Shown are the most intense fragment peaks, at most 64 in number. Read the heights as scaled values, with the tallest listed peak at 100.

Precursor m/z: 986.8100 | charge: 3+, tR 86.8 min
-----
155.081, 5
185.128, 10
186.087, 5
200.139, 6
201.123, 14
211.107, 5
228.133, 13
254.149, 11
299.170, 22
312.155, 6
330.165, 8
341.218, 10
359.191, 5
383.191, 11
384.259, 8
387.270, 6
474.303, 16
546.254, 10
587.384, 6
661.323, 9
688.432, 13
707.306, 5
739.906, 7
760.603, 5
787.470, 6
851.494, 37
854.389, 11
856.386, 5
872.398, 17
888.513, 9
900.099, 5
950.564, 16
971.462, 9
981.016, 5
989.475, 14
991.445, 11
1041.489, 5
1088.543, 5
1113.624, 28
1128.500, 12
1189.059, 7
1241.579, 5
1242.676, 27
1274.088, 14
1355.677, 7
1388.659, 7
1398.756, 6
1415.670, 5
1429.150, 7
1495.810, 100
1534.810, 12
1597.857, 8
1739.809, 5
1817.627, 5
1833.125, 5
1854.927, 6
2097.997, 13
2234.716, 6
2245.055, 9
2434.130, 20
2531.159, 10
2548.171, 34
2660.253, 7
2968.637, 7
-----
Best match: IANINGMFNMLEQQIIHSQDMAHFR, probability 0.90
Molecular formula: C128H200N38O37S3
Intensity explained: 16%
From protein: Uncharacterized protein SAV1055 (SAV1055, P0A0Q1)
Protein positions: 9-33
Neutral mass: 2957.408 Da
Residues the ladder does not order: I1-A2, N5-M7, N9-L11, E12-I15, S18-D20, M21-R25
Assigned peaks:
-----
155.081, 5 ?
185.128, 10 b2
186.087, 5 ?
200.139, 6 ?
201.123, 14 ?
211.107, 5 ?
228.133, 13 ?
254.149, 11 ?
299.170, 22 b3
312.155, 6 ?
330.165, 8 ?
341.218, 10 ?
359.191, 5 ?
383.191, 11 ?
384.259, 8 ?
387.270, 6 ?
474.303, 16 ?
546.254, 10 ?
587.384, 6 ?
661.323, 9 y5
688.432, 13 ?
707.306, 5 ?
739.906, 7 ?
760.603, 5 ?
787.470, 6 ?
851.494, 37 ?
854.389, 11 ?
856.386, 5 ?
872.398, 17 ?
888.513, 9 ?
900.099, 5 ?
950.564, 16 ?
971.462, 9 ?
981.016, 5 ?
989.475, 14 ?
991.445, 11 y8
1041.489, 5 ?
1088.543, 5 ?
1113.624, 28 ?
1128.500, 12 y9
1189.059, 7 ?
1241.579, 5 y10
1242.676, 27 ?
1274.088, 14 y21^2
1355.677, 7 ?
1388.659, 7 ?
1398.756, 6 ?
1415.670, 5 ?
1429.150, 7 ?
1495.810, 100 ?
1534.810, 12 ?
1597.857, 8 ?
1739.809, 5 y14
1817.627, 5 ?
1833.125, 5 ?
1854.927, 6 ?
2097.997, 13 y17
2234.716, 6 ?
2245.055, 9 y18
2434.130, 20 ?
2531.159, 10 ?
2548.171, 34 ?
2660.253, 7 y22
2968.637, 7 ?
-----

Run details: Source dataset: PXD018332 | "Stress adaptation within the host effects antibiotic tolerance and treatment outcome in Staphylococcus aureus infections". The sample is from Staphylococcus aureus. Enzymatic digestion was performed using trypsin. Measurements were performed with Q Exactive as the instrument.